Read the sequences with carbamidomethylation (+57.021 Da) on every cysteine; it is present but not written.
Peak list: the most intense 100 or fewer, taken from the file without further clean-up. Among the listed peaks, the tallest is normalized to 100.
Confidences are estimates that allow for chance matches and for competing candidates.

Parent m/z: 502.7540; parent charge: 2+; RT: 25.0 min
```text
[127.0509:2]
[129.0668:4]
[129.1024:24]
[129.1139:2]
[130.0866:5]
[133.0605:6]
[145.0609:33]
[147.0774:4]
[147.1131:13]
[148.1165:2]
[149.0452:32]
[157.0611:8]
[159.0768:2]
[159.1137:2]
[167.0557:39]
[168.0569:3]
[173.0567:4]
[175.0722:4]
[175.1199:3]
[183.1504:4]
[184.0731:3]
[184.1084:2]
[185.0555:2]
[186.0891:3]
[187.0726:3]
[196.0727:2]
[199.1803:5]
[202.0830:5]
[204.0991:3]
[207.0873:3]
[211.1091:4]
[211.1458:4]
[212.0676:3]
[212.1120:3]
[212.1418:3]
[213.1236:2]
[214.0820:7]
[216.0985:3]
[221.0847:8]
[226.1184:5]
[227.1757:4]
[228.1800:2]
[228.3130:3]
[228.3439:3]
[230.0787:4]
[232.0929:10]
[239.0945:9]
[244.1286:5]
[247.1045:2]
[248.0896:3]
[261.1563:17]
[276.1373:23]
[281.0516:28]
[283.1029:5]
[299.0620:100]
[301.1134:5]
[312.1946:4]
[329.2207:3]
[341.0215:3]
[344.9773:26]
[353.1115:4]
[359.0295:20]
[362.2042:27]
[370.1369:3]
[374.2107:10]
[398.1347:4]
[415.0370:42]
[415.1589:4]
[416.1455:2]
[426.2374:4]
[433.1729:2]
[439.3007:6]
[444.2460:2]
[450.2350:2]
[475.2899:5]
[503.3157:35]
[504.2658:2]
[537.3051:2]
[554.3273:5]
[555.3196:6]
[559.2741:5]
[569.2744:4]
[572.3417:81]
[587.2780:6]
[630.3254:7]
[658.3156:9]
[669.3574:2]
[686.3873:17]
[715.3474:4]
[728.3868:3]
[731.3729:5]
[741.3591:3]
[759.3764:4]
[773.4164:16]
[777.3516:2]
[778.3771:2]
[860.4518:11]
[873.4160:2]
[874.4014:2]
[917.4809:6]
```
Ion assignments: [(147.1131, "y1"), (261.1563, "y2"), (362.2042, "y3"), (475.2899, "y4"), (572.3417, "y5"), (686.3873, "y6"), (773.4164, "y7"), (860.4518, "y8"), (917.4809, "y9"), (145.0609, "b2"), (232.0929, "b3"), (433.1729, "b5"), (129.1024, "y1-H2O"), (130.0866, "y1-NH3"), (244.1286, "y2-NH3"), (554.3273, "y5-H2O"), (555.3196, "y5-NH3"), (669.3574, "y6-NH3"), (450.2350, "y9-H2O^2"), (127.0509, "b2-H2O"), (214.0820, "b3-H2O"), (301.1134, "b4-H2O"), (415.1589, "b5-H2O"), (416.1455, "b5-NH3"), (204.0991, "a3"), (312.1946, "int(PLT)"), (426.2374, "int(NPLT)"), (148.1165, "y1 M+1")]
Call: SGSSNPLTNK
Reliability: 99%
PTMs: none
Calculated monoisotopic mass: 1003.4934 Da
Mass error: +0.0 ppm
Matched intensity: 35%
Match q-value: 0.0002

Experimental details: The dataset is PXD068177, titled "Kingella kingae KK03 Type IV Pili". The sample analysed here came from Kingella kingae PYKK081. Conditions of this sample: strain: KK03; genotype: wild type; material: purified type IV pili; medium: chocolate agar. The digestion used trypsin. The spectra were recorded on Orbitrap Exploris 480.